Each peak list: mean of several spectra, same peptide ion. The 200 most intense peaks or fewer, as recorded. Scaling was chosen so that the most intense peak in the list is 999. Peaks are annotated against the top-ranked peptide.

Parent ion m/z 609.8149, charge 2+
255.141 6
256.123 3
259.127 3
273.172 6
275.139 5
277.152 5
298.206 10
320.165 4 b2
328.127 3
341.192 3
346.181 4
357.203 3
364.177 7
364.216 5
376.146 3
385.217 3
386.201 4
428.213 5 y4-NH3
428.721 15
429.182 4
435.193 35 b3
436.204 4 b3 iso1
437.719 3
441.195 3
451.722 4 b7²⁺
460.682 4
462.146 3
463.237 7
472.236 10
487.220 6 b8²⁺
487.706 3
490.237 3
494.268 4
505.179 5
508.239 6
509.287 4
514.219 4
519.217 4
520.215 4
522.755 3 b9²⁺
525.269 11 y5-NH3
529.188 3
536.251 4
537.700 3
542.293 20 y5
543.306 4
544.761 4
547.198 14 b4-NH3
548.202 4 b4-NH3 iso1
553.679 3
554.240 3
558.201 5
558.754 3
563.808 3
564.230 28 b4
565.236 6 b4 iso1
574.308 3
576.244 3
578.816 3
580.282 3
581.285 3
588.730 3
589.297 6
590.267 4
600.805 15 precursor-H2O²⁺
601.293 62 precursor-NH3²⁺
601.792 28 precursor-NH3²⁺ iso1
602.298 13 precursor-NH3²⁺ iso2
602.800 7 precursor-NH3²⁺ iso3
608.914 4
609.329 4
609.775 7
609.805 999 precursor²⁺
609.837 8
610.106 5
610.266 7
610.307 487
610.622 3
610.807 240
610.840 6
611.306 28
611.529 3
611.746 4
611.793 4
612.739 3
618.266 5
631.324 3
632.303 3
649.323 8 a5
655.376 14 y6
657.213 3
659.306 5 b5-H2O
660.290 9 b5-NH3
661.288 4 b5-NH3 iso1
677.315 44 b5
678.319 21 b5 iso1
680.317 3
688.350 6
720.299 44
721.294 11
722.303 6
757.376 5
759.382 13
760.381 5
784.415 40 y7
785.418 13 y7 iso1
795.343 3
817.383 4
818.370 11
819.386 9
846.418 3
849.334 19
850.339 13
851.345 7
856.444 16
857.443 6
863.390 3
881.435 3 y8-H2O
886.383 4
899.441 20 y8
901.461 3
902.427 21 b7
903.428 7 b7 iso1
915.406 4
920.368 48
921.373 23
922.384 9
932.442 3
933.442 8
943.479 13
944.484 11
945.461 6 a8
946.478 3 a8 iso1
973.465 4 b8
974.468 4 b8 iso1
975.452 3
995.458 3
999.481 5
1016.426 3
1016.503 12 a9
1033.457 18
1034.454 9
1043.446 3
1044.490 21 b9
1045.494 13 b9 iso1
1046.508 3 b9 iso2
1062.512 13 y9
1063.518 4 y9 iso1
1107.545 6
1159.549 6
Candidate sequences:
#1 RYDELPQAAR, probability 0.99
PTMs: none; Formula: C52H83N17O17; Calculated monoisotopic mass: 1217.6153 Da; Share of listed intensity explained: 52%; Bond coverage: 8 of 9; Species: Zea mays

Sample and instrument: The sample was prepared from Zea mays. Method used for fragmentation: CID.